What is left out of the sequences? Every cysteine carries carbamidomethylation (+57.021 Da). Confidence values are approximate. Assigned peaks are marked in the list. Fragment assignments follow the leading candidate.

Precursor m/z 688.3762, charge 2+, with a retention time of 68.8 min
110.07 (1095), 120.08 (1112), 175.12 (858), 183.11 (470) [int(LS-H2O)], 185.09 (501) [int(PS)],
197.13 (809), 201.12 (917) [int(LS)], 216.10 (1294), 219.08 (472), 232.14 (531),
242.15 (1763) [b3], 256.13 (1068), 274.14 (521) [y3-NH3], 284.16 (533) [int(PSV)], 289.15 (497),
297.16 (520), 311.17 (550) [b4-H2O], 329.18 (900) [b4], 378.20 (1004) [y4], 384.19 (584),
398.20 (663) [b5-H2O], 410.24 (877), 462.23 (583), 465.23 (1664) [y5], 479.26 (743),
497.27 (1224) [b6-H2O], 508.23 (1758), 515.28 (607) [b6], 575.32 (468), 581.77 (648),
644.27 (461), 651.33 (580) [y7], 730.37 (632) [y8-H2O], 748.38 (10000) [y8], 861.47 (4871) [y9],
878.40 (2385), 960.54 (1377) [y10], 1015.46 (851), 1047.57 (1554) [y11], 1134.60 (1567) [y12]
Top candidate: GALSSVLPSVSSGSK
How sure: confident
Monoisotopic mass: 1374.7355 Da | Precursor error: +1.7 ppm | Intensity explained: 64% | Bond coverage: 8 of 14 | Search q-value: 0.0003 | Protein: Phenylalanine--tRNA ligase beta subunit (A0A0F7SK82) | Location: 595-609 | Taxon: Phaffia rhodozyma

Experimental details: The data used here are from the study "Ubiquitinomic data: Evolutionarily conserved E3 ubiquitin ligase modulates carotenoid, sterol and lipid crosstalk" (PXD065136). This one is from Phaffia rhodozyma. Recorded for this sample: strain: CBS 6938; material: cells; time: 12 h culture; extract: K-ε-GG ubiquitin remnant peptide enrichment. Digestion of the proteins employed trypsin. The measurements used Q Exactive HF-X as the mass spectrometer and HCD for fragmentation.